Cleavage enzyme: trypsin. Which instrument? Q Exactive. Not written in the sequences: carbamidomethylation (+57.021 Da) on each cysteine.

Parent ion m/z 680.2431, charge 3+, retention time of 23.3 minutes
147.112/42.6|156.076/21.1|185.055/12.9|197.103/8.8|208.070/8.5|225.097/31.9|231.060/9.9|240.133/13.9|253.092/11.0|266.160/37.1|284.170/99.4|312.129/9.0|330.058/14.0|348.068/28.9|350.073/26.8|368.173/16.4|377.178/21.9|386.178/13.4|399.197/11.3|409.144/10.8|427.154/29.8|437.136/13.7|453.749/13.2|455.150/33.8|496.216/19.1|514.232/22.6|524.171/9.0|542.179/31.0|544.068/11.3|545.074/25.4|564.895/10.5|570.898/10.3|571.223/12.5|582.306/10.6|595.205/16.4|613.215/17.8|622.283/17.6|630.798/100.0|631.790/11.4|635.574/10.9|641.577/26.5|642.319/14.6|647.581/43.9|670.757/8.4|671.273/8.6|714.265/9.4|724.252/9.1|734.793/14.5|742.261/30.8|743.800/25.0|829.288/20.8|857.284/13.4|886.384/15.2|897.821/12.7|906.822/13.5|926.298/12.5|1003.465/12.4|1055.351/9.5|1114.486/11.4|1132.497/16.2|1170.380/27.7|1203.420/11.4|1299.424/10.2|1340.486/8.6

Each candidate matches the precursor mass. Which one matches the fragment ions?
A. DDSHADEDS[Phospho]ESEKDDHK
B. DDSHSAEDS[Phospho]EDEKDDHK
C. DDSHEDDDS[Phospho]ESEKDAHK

B (DDSHSAEDS[Phospho]EDEKDDHK). Series b and y, matched ions: 8 for A, 12 for B and 6 for C.

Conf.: almost certain, 99%
Peak assignments: 284.170 (y2+); 647.581 (precursor-H3PO4+++); 147.112 (y1+); 266.160 (y2-H2O+); 455.150 (b4+); 225.097 (int(SH)); 542.179 (b5+); 742.261 (b7+); 427.154 (a4+); 1170.380 (b11-H3PO4+); 743.800 (y13-H3PO4++); 377.178 (y6-H2O++); 829.288 (b15-H3PO4++); 496.216 (y4-H2O+); 613.215 (b6+); 595.205 (b6-H2O+); 886.384 (y7+); 642.319 (y5+); 437.136 (b4-H2O+); 857.284 (b8+); 386.178 (y6++); 897.821 (b16-H3PO4++); 926.298 (b9-H3PO4+); 399.197 (y3+); 253.092 (int(DH)); 1299.424 (b12-H3PO4+); 231.060 (b2+); 1055.351 (b10-H3PO4+); 714.265 (b13-H3PO4++); 724.252 (b7-H2O+); 524.171 (b5-H2O+); 312.129 (int(SHS)); 197.103 (int(SH-CO))